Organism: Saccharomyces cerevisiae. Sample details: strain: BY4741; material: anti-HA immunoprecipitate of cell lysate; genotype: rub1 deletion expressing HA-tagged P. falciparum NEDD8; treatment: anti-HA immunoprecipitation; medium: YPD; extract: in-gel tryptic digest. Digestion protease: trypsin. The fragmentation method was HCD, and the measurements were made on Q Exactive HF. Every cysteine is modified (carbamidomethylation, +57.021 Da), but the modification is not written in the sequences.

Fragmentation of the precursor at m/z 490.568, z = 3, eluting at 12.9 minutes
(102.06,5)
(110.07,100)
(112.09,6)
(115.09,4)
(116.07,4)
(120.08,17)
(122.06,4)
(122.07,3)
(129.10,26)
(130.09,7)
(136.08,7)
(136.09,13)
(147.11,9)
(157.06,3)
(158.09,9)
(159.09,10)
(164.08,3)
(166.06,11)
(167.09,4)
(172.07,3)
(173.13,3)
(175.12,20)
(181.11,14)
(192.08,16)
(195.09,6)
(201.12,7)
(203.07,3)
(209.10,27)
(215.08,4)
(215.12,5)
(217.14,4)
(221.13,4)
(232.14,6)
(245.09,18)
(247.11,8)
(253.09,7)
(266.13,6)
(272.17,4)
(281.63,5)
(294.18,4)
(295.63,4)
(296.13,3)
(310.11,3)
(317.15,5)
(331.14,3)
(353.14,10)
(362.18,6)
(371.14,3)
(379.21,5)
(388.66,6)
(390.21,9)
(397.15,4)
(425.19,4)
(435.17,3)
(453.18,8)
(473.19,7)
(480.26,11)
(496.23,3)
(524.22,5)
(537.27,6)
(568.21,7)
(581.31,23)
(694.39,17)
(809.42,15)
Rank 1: AHGNSGHDITTFGR
Assignment confidence: 99%
Monoisotopic mass: 1468.6807 Da
Explained intensity: 56%
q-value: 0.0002
Taxon: Saccharomyces cerevisiae
Fragment matches: Imm-H at 110.07, Imm-R-NH3 at 112.09, Imm-F at 120.08, y1-NH3 at 158.09, internal HG-CO at 167.09, internal GN at 172.07, y1 at 175.12, a2 at 181.11, internal HG at 195.09, b2 at 209.10, y2-NH3 at 215.12, y2 at 232.14, internal HD at 253.09, b3 at 266.13, internal GHD at 310.11, b7 2+ at 331.14, y3-NH3 at 362.18, y3 at 379.21, b8 2+ at 388.66, internal SGHD at 397.15, y4 at 480.26, a6 at 496.23, b6 at 524.22, y5 at 581.31, y6 at 694.39, y7 at 809.42